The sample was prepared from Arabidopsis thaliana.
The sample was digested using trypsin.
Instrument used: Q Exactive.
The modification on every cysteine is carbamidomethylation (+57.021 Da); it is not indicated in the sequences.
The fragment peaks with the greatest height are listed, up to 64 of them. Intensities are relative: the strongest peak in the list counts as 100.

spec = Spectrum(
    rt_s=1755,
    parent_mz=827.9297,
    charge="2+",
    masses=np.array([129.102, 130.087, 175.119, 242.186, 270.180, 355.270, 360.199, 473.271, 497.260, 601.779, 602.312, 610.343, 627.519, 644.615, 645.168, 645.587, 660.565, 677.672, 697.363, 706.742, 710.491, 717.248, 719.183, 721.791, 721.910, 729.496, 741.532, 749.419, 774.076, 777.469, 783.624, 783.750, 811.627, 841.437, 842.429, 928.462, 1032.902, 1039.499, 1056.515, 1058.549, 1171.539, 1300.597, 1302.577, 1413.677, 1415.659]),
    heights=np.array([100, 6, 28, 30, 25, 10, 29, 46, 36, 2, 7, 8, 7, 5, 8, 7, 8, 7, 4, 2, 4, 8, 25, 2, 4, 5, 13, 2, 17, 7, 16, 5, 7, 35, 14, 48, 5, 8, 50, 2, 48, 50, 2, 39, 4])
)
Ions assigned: {"175.119": "y1", "360.199": "y3", "497.260": "y4", "610.343": "y5", "697.363": "y6", "841.437": "y8", "928.462": "y9", "1056.515": "y10", "1171.539": "y11", "1300.597": "y12", "1413.677": "y13", "242.186": "b2", "355.270": "b3", "1039.499": "y10-NH3"}
Top hit: LKLEDQSGSSIHGQR
Probability correct: 0.98
Mods: none
Elemental formula: C68H115N23O25
Calculated mass: 1653.8434 Da
Intensity explained: 53%
Backbone bonds with an ion: 11 of 14